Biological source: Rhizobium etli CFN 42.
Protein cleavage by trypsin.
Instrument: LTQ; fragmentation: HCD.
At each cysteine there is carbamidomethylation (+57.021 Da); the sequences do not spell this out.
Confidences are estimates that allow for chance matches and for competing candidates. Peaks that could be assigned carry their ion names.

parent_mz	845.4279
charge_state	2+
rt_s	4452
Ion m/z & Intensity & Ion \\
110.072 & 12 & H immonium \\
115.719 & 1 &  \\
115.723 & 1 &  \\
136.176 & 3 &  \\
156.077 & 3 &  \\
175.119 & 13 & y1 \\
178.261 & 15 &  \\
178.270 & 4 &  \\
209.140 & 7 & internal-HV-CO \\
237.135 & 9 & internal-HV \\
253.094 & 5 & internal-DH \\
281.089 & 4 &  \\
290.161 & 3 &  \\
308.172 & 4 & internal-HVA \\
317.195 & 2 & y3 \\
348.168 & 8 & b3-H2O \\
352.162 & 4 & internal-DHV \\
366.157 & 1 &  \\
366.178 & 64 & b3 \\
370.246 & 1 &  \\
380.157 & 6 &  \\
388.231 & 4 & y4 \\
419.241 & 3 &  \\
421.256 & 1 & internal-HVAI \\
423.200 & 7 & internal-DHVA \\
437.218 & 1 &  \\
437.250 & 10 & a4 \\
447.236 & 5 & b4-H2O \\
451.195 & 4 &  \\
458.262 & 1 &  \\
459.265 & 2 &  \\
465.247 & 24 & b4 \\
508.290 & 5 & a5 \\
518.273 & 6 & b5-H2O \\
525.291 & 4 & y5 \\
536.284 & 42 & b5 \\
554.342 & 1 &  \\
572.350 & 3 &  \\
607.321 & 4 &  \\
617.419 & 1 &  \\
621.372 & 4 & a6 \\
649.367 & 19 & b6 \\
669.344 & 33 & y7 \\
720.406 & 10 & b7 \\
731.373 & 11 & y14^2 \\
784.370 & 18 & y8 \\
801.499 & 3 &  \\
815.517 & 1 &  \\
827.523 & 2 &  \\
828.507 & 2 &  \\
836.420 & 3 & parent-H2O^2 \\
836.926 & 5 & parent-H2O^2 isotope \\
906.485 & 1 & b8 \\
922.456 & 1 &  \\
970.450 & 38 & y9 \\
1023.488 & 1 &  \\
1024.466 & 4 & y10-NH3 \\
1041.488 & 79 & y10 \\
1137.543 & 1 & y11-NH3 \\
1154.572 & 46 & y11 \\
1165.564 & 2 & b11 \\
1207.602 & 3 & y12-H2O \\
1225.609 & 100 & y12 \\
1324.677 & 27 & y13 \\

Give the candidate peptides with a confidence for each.
IDHVAIAWDGSHAAAR (prob. 0.99)